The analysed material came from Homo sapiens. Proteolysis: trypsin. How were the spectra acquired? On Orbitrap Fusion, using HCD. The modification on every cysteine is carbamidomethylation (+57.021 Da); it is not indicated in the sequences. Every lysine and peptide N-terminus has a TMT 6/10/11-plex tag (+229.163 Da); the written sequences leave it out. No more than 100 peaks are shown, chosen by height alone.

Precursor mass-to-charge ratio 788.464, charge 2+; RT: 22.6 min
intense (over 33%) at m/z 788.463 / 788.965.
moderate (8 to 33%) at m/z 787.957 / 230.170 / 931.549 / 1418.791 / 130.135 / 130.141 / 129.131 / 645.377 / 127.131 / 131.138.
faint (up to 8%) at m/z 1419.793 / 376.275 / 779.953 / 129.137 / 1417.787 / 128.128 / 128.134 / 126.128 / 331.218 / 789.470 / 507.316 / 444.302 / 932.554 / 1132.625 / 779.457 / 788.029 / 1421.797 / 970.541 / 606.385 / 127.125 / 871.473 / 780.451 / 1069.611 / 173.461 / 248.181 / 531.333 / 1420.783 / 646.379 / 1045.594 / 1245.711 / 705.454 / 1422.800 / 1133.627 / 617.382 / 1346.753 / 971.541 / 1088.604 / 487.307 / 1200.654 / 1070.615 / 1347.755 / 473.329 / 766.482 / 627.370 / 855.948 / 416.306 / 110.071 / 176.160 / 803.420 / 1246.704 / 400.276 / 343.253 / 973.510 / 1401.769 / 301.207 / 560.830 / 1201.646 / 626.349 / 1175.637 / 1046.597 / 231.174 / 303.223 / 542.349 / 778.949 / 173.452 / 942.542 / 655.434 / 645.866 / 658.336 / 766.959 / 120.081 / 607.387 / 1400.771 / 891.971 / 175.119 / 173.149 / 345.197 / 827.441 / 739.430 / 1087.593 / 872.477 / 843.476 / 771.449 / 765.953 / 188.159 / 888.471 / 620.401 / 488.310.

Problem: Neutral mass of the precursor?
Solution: By the relation M = (m/z − 1.00728) × 2, M is 1574.913 Da.

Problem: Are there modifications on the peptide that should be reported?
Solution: Negative.

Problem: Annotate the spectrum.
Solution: 376.275 y1, 507.316 y2, 606.385 y3, 705.454 y4, 931.549 y6, 1045.594 y7, 1132.625 y8, 1245.711 y9, 331.218 b1, 444.302 b2, 531.333 b3, 645.377 b4, 871.473 b6, 970.541 b7, 1069.611 b8, 1200.654 b9, 627.370 b4-H2O, 303.223 a1, 416.306 a2, 617.382 a4, 843.476 a6, 942.542 a7, 779.457 p-H2O²⁺, 779.953 p-NH3²⁺, 788.463 p²⁺, 230.170 whole tag, 126.128 reporter, 127.125 reporter, 127.131 reporter, 128.128 reporter, 128.134 reporter, 129.131 reporter, 129.137 reporter, 130.135 reporter, 130.141 reporter, 131.138 reporter, 231.174 whole tag 13C, 607.387 y3 13C, 646.379 b4 13C, 780.451 p-NH3²⁺ 13C, 788.965 p²⁺ 13C, 789.470 p²⁺ 13C2, 872.477 b6 13C, 932.554 y6 13C, 971.541 b7 13C, 1046.597 y7 13C, 1070.615 b8 13C, 1133.627 y8 13C, 1246.704 y9 13C

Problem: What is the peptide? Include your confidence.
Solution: TISNPEVVMK
Confidence: 0.99

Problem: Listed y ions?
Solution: y1, y2, y3, y4, y6, y7, y8 and y9.